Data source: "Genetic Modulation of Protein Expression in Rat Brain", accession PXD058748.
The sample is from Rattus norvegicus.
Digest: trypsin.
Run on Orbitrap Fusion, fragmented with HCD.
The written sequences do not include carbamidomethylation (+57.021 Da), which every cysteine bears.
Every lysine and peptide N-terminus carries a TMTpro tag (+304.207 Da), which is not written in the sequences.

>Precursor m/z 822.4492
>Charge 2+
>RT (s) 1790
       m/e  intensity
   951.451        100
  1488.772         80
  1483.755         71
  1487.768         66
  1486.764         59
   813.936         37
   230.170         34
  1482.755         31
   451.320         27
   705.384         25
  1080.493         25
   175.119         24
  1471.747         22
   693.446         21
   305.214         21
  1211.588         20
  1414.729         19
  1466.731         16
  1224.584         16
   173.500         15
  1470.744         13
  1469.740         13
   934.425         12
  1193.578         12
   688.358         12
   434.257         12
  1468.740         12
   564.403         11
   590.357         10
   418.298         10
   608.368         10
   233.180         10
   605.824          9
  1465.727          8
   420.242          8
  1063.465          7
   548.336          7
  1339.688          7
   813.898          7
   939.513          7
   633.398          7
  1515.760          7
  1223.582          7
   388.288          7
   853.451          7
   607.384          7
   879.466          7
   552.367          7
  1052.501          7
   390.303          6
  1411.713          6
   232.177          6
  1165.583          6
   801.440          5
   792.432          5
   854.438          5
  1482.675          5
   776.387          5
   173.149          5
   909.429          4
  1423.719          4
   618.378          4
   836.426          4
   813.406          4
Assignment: ERDMDELK, probability 99%
Modified residues: only the fixed ones | Elemental formula: C57[13C]14H120N14[15N]4O23S | Monoisotopic mass: 1642.8846 Da | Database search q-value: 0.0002 | Organism: Rattus norvegicus
Assignments:
951.451 b(5)
813.936 precursor-NH3^2
451.320 y(1)
705.384 b(3)
1080.493 b(6)
693.446 y(3)
305.214 cleaved tag
934.425 b(5)-NH3
1193.578 b(7)
688.358 b(3)-NH3
434.257 b(1)
564.403 y(2)
590.357 b(2)
605.824 y(7)^2
1063.465 b(6)-NH3
939.513 y(5)
1052.501 a(6)
1165.583 a(7)
836.426 b(4)